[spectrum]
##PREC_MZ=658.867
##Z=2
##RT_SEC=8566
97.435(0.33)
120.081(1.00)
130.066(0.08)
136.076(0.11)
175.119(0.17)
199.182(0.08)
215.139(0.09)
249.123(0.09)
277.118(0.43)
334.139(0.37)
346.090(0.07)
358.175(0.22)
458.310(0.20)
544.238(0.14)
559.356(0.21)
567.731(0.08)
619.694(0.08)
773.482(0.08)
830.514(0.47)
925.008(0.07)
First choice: [-17.0265]-QVFEGLTTGLLR
Assignment confidence: very high, 99%
Runners-up: n/a
Modified residues: cyclisation to pyroglutamate on the N-terminus; Bond coverage: 6 of 11; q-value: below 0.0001; Protein match: S phase cyclin A-associated protein in the ER (Scaper, F8VQ70); Protein positions: 1043-1054; Precursor neutral mass: 1315.719 Da; Order not shown by the fragments: Q1-F3, L6-T7, G9-L11
Assignments: 120.081 Imm-F | 830.514 y8 | 277.118 internal FE | 334.139 internal FEG | 358.175 b3 | 559.356 y5 | 458.310 y4 | 175.119 y1 | 544.238 b5 | 249.123 internal FE-CO | 215.139 internal LT | 773.482 y7

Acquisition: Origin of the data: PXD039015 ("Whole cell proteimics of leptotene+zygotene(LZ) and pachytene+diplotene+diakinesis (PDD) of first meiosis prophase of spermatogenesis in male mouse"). The origin of the sample is Mus musculus. Digest: trypsin. The spectra come from Q Exactive Plus, and fragmentation was by HCD.